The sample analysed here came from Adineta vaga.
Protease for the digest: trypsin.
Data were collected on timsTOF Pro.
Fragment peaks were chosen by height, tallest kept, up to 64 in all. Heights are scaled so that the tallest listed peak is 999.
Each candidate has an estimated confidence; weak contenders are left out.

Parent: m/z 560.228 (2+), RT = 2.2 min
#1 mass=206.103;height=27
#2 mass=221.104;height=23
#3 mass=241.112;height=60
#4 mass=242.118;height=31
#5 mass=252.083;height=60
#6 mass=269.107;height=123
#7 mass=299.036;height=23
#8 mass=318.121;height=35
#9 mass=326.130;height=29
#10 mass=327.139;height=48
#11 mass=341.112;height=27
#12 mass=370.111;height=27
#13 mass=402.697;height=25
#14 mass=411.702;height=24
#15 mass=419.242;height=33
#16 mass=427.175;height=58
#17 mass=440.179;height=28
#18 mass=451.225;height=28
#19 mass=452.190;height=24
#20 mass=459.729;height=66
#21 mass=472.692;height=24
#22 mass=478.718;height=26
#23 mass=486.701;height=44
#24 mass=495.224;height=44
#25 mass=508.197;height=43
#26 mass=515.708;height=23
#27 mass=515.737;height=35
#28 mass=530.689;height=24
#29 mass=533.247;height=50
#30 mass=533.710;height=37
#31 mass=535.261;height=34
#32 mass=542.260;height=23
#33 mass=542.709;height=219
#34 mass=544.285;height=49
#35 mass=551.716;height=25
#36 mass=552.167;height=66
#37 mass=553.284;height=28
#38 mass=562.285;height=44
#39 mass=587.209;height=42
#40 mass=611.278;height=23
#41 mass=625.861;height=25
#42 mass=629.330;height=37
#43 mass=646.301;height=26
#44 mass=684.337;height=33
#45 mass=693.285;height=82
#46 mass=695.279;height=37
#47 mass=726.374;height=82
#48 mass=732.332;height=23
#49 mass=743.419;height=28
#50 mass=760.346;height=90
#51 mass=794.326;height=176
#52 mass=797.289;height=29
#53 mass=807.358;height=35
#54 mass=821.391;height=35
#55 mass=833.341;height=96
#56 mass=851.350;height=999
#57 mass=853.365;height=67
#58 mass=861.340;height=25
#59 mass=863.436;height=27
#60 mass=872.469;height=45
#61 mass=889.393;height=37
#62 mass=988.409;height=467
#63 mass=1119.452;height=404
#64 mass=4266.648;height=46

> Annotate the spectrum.
y4+ 533.247
y5+ 693.285
y6+ 794.326
y7+ 851.350
y8+ 988.409
b2+ 269.107
b3+ 326.130
b4+ 427.175
b5+ 587.209
y2-NH3+ 318.121
y7-H2O+ 833.341
a2+ 241.112
p-NH3++ 551.716
p+ 1119.452

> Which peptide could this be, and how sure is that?
MHGTC[Carbamidomethyl]PTC[Carbamidomethyl]R
Estimated probability: 0.99

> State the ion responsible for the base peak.
At m/z 851.350 the ion is y7+, which denotes the last 7 residues (GTCPTCR), charge 1+.

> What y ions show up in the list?
y4, y5, y6, y7 and y8.